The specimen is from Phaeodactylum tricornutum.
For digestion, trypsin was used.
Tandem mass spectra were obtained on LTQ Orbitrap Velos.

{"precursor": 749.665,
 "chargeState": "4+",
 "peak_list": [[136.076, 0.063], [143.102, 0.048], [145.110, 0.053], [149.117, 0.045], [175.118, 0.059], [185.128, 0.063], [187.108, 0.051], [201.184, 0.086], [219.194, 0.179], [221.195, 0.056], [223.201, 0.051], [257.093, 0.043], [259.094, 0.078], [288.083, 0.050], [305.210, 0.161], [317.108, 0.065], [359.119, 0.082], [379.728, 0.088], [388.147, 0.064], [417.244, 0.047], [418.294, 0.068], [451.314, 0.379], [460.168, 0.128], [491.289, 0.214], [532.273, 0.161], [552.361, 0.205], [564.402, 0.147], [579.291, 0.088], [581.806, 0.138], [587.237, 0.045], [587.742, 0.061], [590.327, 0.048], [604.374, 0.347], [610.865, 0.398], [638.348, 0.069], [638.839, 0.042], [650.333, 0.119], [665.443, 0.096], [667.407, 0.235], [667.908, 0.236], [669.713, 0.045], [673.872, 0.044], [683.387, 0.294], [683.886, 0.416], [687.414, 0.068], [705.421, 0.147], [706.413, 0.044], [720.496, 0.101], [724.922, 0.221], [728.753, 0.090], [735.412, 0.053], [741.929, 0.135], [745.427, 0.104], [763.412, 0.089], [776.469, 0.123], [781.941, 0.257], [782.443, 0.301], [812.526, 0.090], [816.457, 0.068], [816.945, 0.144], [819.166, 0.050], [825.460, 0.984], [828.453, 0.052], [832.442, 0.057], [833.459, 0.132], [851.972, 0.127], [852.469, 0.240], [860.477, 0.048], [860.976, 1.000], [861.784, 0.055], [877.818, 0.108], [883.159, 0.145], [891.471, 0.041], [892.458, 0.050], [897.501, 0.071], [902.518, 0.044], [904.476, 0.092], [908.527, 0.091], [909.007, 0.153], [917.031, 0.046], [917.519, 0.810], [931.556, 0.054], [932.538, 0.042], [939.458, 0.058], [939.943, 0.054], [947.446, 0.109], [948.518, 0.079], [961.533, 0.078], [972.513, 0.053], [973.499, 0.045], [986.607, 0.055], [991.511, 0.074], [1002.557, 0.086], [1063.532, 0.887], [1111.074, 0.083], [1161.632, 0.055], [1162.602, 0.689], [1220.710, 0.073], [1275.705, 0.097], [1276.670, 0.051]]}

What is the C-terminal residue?
Arginine, written R.

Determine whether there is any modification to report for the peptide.
Yes, the peptide bears an iTRAQ 8-plex tag on the N-terminus and an iTRAQ 8-plex tag on K20.

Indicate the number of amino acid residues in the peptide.
Peptide length = 22 residues.

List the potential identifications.
1. (+304.21)-WITAGDDVLASNDLGTNLDK(+304.21)LR (0.99)

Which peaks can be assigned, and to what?
y1 (175.118) | internal-LA (185.128) | internal-GDD (288.083) | intact tag (305.210) | internal-SND (317.108) | internal-AGDD (359.119) | internal-ASND (388.147) | b1 (491.289) | b2 (604.374) | y8 2+ (610.865) | y9 2+ (667.407) | y9 2+ iso1 (667.908) | y16 3+ (683.387) | b3-H2O (687.414) | b3 (705.421) | y3 (720.496) | y10 2+ (724.922) | b4 (776.469) | y11 2+ (781.941) | y11 2+ iso1 (782.443) | y12-H2O 2+ (816.457) | y12-NH3 2+ (816.945) | y12 2+ (825.460) | y13-H2O 2+ (851.972) | y13-NH3 2+ (852.469) | y13 2+ (860.976) | y14-NH3 2+ (909.007) | y14 2+ (917.519) | b6 (948.518) | b7 (1063.532) | b8 (1162.602) | y8 (1220.710)